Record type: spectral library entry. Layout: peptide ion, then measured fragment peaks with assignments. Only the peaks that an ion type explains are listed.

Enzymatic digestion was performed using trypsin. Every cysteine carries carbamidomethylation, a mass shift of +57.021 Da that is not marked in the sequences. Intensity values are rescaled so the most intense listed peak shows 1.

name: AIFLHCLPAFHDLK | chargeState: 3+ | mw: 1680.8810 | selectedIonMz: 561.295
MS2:
411.177	0.14 <LHC internal>
442.207	0.05 <CLPA internal>
512.276	0.23 <y4>
558.246	0.06 <FLHC internal>
568.248	0.23 <PAFHD internal>
610.304	0.05 <y10-H2O++>
619.306	0.24 <y10++>
659.345	0.11 <y5>
730.375	0.26 <y6>
740.864	0.07 <y12-NH3++>
742.365	0.18 <b6>
827.438	0.79 <y7>
855.462	0.09 <b7>
1100.564	0.05 <y9>
1350.682	0.32 <y11>
1422.698	0.14 <b12>
1497.751	1.00 <y12>
1610.856	0.14 <y13>
Confidence: secure